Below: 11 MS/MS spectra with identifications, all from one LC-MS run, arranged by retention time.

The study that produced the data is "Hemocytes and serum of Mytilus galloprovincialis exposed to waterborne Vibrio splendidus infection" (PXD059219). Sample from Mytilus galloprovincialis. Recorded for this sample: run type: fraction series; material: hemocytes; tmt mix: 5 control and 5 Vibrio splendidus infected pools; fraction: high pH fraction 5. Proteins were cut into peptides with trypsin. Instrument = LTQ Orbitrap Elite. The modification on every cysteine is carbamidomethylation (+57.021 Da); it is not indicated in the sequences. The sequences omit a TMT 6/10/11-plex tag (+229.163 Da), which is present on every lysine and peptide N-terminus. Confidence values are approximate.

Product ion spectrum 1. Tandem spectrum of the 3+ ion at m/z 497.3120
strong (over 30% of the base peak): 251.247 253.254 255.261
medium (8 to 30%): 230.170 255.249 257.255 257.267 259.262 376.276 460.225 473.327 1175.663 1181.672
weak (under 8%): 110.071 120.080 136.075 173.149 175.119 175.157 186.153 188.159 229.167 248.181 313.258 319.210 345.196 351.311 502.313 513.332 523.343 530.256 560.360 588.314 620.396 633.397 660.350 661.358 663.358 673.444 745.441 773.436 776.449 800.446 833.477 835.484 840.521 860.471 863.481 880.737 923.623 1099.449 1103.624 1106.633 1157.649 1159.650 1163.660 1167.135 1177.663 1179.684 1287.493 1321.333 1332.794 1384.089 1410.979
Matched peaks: y1 +K 376.276, y2 +P 473.327, y3 +S 560.360, y4 +L 673.444, b1 +D 345.196, b2 +D 460.225, intact tag 230.170
Sequences that fit:
- DDKLSPK, 90%
Theoretical neutral mass: 1488.9120 Da
Share of listed intensity explained: 15%
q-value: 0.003
Observed mass: 1488.914 Da
Order not shown by the fragments: none

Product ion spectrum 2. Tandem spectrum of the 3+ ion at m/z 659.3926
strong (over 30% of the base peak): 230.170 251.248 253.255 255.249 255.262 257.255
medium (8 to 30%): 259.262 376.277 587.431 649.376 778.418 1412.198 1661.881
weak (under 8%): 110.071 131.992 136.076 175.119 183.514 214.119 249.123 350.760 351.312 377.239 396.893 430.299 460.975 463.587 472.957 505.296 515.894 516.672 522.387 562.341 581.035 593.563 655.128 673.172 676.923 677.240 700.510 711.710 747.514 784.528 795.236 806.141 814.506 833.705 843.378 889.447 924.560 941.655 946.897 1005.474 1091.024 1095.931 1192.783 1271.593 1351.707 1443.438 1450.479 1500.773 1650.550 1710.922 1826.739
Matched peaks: y1 +K 376.277, y3 +GE 562.341, y4 +S 649.376, y5 +E 778.418, b1 +K 587.431, b2 +I 700.510, b2++ 350.760, b4 +IQ 941.655, y6-NH3 889.447, intact tag 230.170
Sequences that fit:
- KIIQEQESGEK, 90%
Theoretical neutral mass: 1975.1558 Da
Share of listed intensity explained: 18%
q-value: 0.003
Observed mass: 1975.156 Da
Order not shown by the fragments: I3-Q4, E5-Q6, G9-E10

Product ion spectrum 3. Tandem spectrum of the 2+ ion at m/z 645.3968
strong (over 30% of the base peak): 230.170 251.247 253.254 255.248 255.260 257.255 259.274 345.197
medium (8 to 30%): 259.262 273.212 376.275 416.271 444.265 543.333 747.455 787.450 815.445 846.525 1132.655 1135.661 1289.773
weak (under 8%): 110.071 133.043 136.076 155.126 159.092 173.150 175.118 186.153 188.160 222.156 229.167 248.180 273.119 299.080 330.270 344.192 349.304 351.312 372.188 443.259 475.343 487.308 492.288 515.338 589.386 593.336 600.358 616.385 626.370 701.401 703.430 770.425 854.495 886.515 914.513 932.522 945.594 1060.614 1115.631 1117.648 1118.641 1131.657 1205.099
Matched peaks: y1 +K 376.275, y2 +V 475.343, y3 +N 589.386, y5 +TG 747.455, y6 +V 846.525, y7 +V 945.594, b1 +D 345.197, b2 +V 444.265, b3 +V 543.333, b5 +TG 701.401, b6 +N 815.445, b7 +V 914.513, b4-H2O 626.370, a2 416.271, a3 515.338, a6 787.450, a7 886.515, parent 1289.773, internal-TGN 273.119, internal-VTGN 372.188, intact tag 230.170
Sequences that fit:
- DVVTGNVK, 99%
Theoretical neutral mass: 1288.7756 Da
Share of listed intensity explained: 33%
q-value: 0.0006
Observed mass: 1288.779 Da
Order not shown by the fragments: T4-G5

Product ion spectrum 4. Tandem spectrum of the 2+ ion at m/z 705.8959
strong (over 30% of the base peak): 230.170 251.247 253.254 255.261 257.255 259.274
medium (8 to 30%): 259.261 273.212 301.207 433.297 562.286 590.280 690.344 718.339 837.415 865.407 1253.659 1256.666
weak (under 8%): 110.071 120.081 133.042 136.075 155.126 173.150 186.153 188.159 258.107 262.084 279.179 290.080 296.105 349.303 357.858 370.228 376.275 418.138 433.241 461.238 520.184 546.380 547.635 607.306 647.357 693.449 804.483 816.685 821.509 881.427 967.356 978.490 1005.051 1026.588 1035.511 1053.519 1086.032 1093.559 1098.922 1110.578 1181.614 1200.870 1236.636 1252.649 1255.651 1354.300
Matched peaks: y1 +K 376.275, y2 +G 433.297, y3 +L 546.380, y4 +F 693.449, y5 +Q 821.509, y7 +CE 1110.578, b1 +A 301.207, b2 +C 461.238, b3 +E 590.280, b4 +Q 718.339, b5 +F 865.407, b6 +L 978.490, b7 +G 1035.511, y5-NH3 804.483, y7-NH3 1093.559, a1 273.212, a2 433.241, a3 562.286, a4 690.344, a5 837.415, internal-CEQ 418.138, F immonium 120.081, C(cam) immonium 133.042, intact tag 230.170
Sequences that fit:
- ACEQFLGK, 99%
Theoretical neutral mass: 1409.7743 Da
Share of listed intensity explained: 31%
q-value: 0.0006
Observed mass: 1409.777 Da
Order not shown by the fragments: none

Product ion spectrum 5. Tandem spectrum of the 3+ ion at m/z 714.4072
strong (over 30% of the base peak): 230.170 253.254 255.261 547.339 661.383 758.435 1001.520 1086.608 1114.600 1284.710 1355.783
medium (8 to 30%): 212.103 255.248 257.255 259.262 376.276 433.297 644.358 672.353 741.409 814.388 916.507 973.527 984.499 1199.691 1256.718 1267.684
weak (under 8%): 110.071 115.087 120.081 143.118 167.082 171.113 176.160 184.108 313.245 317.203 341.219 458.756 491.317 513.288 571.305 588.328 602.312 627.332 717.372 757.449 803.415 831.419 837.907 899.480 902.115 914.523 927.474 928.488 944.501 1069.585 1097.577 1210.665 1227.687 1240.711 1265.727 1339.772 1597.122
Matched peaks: y1 +K 376.276, y2 +G 433.297, y3 +N 547.339, y4 +N 661.383, y5 +P 758.435, y7 +GV 914.523, b1 +S 317.203, b3 +RD 588.328, b4 +E 717.372, b6 +GG 831.419, b7 +I 944.501, b8 +G 1001.520, b9 +I 1114.600, b10 +L 1227.687, b11 +G 1284.710, y4-NH3 644.358, y5-NH3 741.409, b3-NH3 571.305, b6-NH3 814.388, b7-NH3 927.474, b8-NH3 984.499, b9-NH3 1097.577, b10-NH3 1210.665, b11-NH3 1267.684, a6 803.415, a7 916.507, a8 973.527, a9 1086.608, a10 1199.691, a11 1256.718, internal-GI-CO 143.118, internal-GI 171.113, internal-PN-CO 184.108, internal-PN 212.103, internal-GIGI 341.219, intact tag 230.170
Sequences that fit:
- SRDEGGIGILGVPNNGK, 99%
Theoretical neutral mass: 2140.2006 Da
Share of listed intensity explained: 66%
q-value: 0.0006
Observed mass: 2140.200 Da
Order not shown by the fragments: R2-D3

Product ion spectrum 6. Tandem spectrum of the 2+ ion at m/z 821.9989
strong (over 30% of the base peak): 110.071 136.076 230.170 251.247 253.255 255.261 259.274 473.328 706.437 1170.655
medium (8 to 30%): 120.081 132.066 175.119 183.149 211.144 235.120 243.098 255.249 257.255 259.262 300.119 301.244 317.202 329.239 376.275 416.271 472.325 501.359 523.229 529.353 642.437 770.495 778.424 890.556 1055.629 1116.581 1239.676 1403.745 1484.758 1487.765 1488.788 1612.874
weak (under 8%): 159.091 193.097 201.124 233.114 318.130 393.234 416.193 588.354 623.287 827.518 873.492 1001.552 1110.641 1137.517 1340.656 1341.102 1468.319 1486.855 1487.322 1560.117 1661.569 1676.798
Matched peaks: y1 +K 376.275, y2 +P 473.328, y3 +D 588.354, y6 +GID 873.492, y7 +Q 1001.552, b1 +V 329.239, b2 +S 416.271, b3 +L 529.353, b4 +I 642.437, b5 +Q 770.495, b6 +G 827.518, b8 +ID 1055.629, b9 +D 1170.655, a1 301.244, a3 501.359, intact tag 230.170
Sequences that fit:
- VSLIQGIDDPK, 90%
Theoretical neutral mass: 1641.9707 Da
Share of listed intensity explained: 31%
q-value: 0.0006
Observed mass: 1641.983 Da
Order not shown by the fragments: I7-D8

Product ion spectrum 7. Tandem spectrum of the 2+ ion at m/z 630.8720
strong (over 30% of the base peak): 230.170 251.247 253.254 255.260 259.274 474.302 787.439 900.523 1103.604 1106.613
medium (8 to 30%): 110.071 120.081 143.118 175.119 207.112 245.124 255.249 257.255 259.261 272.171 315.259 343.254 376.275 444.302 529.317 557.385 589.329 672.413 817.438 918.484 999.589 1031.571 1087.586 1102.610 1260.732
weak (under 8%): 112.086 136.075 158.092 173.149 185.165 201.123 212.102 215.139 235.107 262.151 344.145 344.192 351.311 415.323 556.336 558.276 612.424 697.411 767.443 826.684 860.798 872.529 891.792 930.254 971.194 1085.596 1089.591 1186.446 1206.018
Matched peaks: y1 +R 175.119, y2 +S 262.151, y4 +IV 474.302, y5 +D 589.329, y7 +LD 817.438, y8 +T 918.484, b1 +L 343.254, b2 +T 444.302, b3 +L 557.385, b4 +D 672.413, b5 +D 787.439, b6 +I 900.523, b7 +V 999.589, y1-NH3 158.092, y2-NH3 245.124, y3-NH3 344.192, a1 315.259, a6 872.529, parent 1260.732, internal-LDD 344.145, R-NH3 immonium 112.086, intact tag 230.170
Sequences that fit:
- LTLDDIVSR, 99%
Theoretical neutral mass: 1259.7288 Da
Share of listed intensity explained: 42%
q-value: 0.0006
Observed mass: 1259.729 Da
Order not shown by the fragments: none

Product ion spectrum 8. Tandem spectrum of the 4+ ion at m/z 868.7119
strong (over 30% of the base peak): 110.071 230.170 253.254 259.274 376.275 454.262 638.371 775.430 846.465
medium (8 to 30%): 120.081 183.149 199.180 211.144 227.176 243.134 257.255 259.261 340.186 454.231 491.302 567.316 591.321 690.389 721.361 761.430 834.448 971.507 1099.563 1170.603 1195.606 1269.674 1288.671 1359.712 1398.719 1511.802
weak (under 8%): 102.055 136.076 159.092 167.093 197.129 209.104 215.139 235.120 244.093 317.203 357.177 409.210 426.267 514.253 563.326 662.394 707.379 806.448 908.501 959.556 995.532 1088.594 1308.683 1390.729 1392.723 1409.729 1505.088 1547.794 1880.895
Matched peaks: y1 +K 376.275, y2 +D 491.302, y3 +F 638.371, y4 +H 775.430, y5 +A 846.465, y6 +I 959.556, y7 +E 1088.594, y9 +AE 1288.671, y10 +A 1359.712, b1 +S 317.203, b2 +H 454.262, b3 +H 591.321, b4 +V 690.389, b5 +A 761.430, b6 +F 908.501, b7 +S 995.532, b9 +AE 1195.606, b10 +L 1308.683, b11 +T 1409.729, a2 426.267, a3 563.326, a4 662.394, internal-PI-CO 183.149, internal-LT-H2O 197.129, internal-AH 209.104, internal-PI 211.144, internal-LT 215.139, internal-HP 235.120, internal-EL 243.134, internal-EN 244.093, internal-PIE 340.186, internal-IEN 357.177, internal-PIEN 454.231, internal-PIENI 567.316, E immonium 102.055, H immonium 110.071, F immonium 120.081, intact tag 230.170
Sequences that fit:
- SHHVAFSAELTHPIENIAAEEIAHFDK, 99%
Theoretical neutral mass: 3470.7988 Da
Share of listed intensity explained: 67%
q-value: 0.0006
Observed mass: 3470.818 Da
Order not shown by the fragments: A8-E9, H12-I17, A19-E20

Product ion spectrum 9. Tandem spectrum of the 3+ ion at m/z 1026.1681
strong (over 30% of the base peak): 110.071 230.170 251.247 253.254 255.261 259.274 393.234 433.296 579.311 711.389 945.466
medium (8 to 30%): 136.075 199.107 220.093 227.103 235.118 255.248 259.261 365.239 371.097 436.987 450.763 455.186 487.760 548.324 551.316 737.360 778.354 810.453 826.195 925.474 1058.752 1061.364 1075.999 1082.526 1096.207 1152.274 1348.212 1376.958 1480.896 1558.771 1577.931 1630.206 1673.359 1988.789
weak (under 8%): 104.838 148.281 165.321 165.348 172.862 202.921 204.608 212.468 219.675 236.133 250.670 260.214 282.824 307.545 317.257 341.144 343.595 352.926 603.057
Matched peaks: y2 +GK 433.296, y3 +D 548.324, y4 +Y 711.389, y5 +V 810.453, y6 +D 925.474, b1 +Y 393.234, b2 +W 579.311, b6 945.466, b7 +H 1082.526, a1 365.239, a2 551.316, internal-PEN 341.144, internal-PENN 455.186, H immonium 110.071, Y immonium 136.075, intact tag 230.170
Sequences that fit:
- YWPGPDHPENNLTQSWDVYDGK, 90%
Theoretical neutral mass: 3075.4768 Da
Share of listed intensity explained: 39%
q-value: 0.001
Observed mass: 3075.482 Da
Order not shown by the fragments: P3-D6, P8-W16, G21-K22

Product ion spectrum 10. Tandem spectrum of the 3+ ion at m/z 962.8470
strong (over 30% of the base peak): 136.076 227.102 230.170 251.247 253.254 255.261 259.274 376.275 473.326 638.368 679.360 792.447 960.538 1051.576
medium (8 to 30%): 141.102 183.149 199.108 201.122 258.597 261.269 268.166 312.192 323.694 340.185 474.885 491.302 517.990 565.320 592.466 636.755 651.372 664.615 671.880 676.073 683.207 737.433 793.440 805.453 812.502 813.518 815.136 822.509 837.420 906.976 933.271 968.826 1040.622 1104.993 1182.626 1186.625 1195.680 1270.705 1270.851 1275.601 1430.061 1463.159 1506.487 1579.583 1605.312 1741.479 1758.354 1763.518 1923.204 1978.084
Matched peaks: y1 +K 376.275, y2 +D 491.302, y3 +F 638.368, y4 +V 737.433, y8 1182.626, b3 +YTA 565.320, b4 +N 679.360, b5 +L 792.447, b7 +PA 960.538, b9 +PE 1186.625, y13-NH3++ 906.976, internal-PEI 340.185, Y immonium 136.076, intact tag 230.170
Sequences that fit:
- YTANLPAPEIYEITTQDVFDK, 99%
Theoretical neutral mass: 2885.5104 Da
Share of listed intensity explained: 29%
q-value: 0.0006
Observed mass: 2885.519 Da
Order not shown by the fragments: Y1-A3, P6-A7, P8-E9, I10-I13, T14-D17

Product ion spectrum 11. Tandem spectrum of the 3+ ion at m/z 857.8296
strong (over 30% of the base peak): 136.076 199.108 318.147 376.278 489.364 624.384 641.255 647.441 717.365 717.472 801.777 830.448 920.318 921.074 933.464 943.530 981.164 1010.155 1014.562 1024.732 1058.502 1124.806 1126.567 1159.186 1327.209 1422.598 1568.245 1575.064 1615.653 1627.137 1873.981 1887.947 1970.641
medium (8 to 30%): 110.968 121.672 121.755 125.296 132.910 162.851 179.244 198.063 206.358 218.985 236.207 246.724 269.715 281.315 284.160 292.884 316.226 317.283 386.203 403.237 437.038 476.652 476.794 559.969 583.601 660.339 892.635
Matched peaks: y1 +K 376.278, y2 +L 489.364, y4 +DI 717.472, b4 660.339, b5 +G 717.365, b6 +I 830.448, b7 +I 943.530, b8 +A 1014.562, internal-PGY 318.147, Y immonium 136.076
Sequences that fit:
- EVSDGIIAPGYLPEALDILK, 90%
Theoretical neutral mass: 2570.4613 Da
Share of listed intensity explained: 26%
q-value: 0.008
Observed mass: 2570.467 Da
Order not shown by the fragments: E1-D4, P9-L16, D17-I18